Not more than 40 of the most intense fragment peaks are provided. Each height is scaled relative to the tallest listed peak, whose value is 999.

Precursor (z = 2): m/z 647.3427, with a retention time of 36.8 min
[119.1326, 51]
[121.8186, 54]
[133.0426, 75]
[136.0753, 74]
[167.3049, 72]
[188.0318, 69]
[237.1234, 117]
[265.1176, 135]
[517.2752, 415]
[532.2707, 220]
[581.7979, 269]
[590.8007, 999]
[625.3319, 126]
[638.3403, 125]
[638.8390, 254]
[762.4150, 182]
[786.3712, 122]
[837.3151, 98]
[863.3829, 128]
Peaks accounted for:
ion	m/z
y4	532.2707
b2	265.1176
b6	762.4150
b8++	517.2752
b9++	581.7979
y6-NH3	786.3712
a2	237.1234
precursor-H2O++	638.3403
precursor-NH3++	638.8390
imm Y	136.0753
Top hit: YTLLRDRDEL
Assignment confidence: 90%
Modified residues: none | Molecular formula: C56H92N16O19 | Precursor error: -1.2 ppm | Explained intensity: 53% | Source protein: Endoplasmic reticulum resident protein 44 (ERP44, Q9BS26) | Measured neutral mass: 1292.671 Da | Order not shown by the fragments: Y1-T2, L3-D6, R7-D8

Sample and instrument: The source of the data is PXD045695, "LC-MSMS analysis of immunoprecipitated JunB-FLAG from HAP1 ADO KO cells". In terms of species, the sample is from Homo sapiens. Experimental condition: strain: HAP1; material: cells; genotype: ADO knockout, transfected with JUNB-FLAG plasmid; health: chronic myelogenous leukemia derived cell line; treatment: non-targeting control siRNA; dose: 25 nM siRNA; medium: IMDM; extract: JUNB-FLAG immunoprecipitation (Flag-Trap), Arg-C digest. Tandem mass spectra were obtained on Orbitrap Eclipse by means of HCD fragmentation.